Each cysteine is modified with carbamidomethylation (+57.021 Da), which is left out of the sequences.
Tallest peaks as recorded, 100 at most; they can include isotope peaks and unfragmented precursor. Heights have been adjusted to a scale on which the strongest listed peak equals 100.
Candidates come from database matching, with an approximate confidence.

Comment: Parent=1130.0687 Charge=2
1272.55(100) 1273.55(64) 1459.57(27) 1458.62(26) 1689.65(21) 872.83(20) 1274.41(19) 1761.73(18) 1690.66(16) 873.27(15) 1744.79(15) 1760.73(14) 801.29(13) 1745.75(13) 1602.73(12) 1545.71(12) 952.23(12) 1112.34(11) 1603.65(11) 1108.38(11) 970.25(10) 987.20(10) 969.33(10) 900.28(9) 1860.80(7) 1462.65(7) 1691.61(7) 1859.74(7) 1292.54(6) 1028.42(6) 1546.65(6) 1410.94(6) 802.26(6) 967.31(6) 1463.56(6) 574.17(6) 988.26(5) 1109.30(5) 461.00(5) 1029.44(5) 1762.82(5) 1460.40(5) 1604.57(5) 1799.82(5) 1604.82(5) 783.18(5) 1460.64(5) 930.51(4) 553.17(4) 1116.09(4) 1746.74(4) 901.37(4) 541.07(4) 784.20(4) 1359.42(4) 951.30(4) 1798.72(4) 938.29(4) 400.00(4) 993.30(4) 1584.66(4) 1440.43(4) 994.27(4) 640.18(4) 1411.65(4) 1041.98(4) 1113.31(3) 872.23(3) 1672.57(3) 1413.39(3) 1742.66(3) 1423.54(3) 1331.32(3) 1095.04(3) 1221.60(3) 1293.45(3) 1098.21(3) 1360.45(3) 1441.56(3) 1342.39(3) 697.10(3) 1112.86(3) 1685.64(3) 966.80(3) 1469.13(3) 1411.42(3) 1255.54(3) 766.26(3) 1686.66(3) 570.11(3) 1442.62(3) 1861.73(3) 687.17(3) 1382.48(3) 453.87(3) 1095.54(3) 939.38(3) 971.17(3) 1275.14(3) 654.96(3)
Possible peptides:
1) NEGVVASGSWPFQVNLLQADK (0.99)
Modifications: none; Calculated mass: 2258.1331 Da; Explained intensity: 61%; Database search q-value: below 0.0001; Stretches of unproven order: N1-V4, P11-F12, V14-N15, Q18-K21
Matched peaks: 1272.55 (y11), 1273.55 (y11+i), 1459.57 (y12+i), 1458.62 (y12), 1689.65 (y15), 1761.73 (y16+i), 1690.66 (y15+i), 1760.73 (y16), 801.29 (y7 or b9), 1602.73 (y14), 1545.71 (y13), 1603.65 (y14+i), 970.25 (b10-NH3), 987.20 (b10), 969.33 (b10-H2O), 900.28 (y8), 1860.80 (y17+i), 1859.74 (y17), 1028.42 (y9), 1546.65 (y13+i), 574.17 (y5), 988.26 (b10+i), 461.00 (y4), 1029.44 (y9+i), 1799.82 (b17+i), 783.18 (b9-H2O), 553.17 (b6-NH3), 901.37 (y8+i), 1359.42 (b13), 1798.72 (b17), 400.00 (b4), 1584.66 (y14-H2O), 640.18 (b7-NH3), 1742.66 (y16-H2O), 1360.45 (b13+i), 1342.39 (b13-NH3), 697.10 (b8-NH3), 1685.64 (b16), 1255.54 (y11-NH3), 1686.66 (b16+i), 570.11 (b6), 687.17 (y6), 971.17 (b10-NH3+i)

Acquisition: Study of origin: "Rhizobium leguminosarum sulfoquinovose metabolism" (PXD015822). Taxonomy: Rhizobium cf. leguminosarum. Digestion: trypsin. The measurements used LTQ Orbitrap Elite as the mass spectrometer and CID for fragmentation. Low-resolution MS/MS; allow 0.5 m/z on fragment masses.